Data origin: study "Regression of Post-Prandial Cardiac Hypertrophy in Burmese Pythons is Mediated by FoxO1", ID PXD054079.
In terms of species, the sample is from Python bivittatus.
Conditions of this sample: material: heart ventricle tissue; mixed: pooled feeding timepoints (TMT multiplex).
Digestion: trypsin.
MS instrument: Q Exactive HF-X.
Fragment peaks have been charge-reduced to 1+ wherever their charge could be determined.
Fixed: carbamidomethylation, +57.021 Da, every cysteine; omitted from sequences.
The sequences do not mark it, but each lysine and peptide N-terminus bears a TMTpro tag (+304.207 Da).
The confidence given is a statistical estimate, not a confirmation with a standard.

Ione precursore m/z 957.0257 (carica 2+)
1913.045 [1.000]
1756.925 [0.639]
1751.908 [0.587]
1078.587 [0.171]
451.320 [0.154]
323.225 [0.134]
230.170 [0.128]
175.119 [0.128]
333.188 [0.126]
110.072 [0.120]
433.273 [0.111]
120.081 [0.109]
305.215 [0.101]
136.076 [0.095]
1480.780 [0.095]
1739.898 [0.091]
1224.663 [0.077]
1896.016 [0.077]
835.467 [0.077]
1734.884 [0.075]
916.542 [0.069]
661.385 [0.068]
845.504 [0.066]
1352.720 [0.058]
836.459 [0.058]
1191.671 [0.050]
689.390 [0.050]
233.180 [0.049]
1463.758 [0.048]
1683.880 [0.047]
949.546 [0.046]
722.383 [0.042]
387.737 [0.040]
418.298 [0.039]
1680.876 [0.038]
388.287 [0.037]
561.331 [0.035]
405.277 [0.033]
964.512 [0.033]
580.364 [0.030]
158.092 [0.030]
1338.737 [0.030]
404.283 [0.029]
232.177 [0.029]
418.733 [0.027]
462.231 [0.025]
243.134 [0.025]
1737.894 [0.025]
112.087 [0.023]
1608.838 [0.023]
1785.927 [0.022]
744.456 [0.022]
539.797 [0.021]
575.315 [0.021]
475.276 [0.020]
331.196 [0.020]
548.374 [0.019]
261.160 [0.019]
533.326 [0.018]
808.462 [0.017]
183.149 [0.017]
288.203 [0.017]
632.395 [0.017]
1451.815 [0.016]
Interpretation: QQQFLEIFLEGTR (confidence 0.99)
Mods: only the fixed ones; Molecular formula: C81[13C]7H138N20[15N]2O25; Monoisotopic mass: 1912.0379 Da; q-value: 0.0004; Protein match: Glycerol-3-phosphate acyltransferase 1, mitochondrial (GPAM, A0A9F5IRF0); Protein positions: 307-319; Species: Python bivittatus; Precursor neutral mass: 1912.037 Da; Order not fixed by the main ion series: G11-T12
Explained peaks: 112.087 imm. R-NH3, 120.081 imm. F, 158.092 y1-NH3, 175.119 y1, 305.215 intact tag, 333.188 y3, 405.277 a1, 433.273 b1, 462.231 y4, 561.331 b2, 575.315 y5, 689.390 b3, 722.383 y6, 808.462 a4, 835.467 y7, 836.459 b4, 949.546 b5, 964.512 y8, 1078.587 b6, 1191.671 b7, 1224.663 y10, 1338.737 b8, 1352.720 y11, 1451.815 b9, 1463.758 y12-NH3, 1480.780 y12, 1913.045 p